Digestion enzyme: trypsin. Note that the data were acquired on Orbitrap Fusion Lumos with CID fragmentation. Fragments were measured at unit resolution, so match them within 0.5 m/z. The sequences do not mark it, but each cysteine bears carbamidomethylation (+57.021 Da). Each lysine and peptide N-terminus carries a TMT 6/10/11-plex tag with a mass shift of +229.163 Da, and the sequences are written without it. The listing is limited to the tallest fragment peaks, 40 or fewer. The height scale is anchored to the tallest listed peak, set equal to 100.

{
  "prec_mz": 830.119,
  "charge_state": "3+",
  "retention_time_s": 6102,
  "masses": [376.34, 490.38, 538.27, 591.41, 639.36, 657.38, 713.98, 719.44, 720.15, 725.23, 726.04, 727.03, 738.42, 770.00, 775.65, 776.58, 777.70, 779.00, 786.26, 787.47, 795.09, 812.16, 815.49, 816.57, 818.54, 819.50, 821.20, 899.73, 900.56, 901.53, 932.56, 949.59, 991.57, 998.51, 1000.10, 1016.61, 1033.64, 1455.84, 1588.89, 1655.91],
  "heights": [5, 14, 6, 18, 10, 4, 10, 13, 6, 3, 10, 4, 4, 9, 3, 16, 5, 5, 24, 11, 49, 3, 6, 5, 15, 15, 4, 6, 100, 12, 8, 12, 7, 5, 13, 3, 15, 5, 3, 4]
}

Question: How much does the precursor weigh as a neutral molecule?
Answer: Multiplying (m/z − 1.00728) by 3 gives a neutral mass of 2487.335 Da.

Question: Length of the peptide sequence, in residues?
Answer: It contains 19 residues.

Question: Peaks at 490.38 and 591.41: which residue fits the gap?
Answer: Peak-to-peak difference 101.03; matches threonine (T), residue mass 101.05.

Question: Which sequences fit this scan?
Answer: NDTNLIPNGSSITVNQTNK
Confidence: 99%
Alternative assignments: n/a

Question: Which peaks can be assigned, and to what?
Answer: {"y(1)": 376.34, "y(2)": 490.38, "y(3)": 591.41, "b(4)-NH3": 657.38, "y(4)": 719.44, "b(13)-H2O^2+": 770.00, "b(13)^2+": 779.00, "y(13)-H2O^2+": 786.26, "y(13)^2+": 795.09, "y(5)-H2O": 815.49, "b(14)-H2O^2+": 819.50, "b(6)": 900.56, "b(6) iso1": 901.53, "y(6)": 932.56, "b(16)^2+": 949.59, "b(17)^2+": 1000.10, "y(7)-NH3": 1016.61, "y(7)": 1033.64, "b(12)": 1455.84, "y(13)": 1588.89, "b(14)": 1655.91}

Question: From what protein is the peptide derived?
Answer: E3 ISG15--protein ligase HERC5 (HERC5, Q9UII4), residues 843 to 861.

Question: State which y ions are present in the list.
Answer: y1, y2, y3, y4, y6, y7 and y13.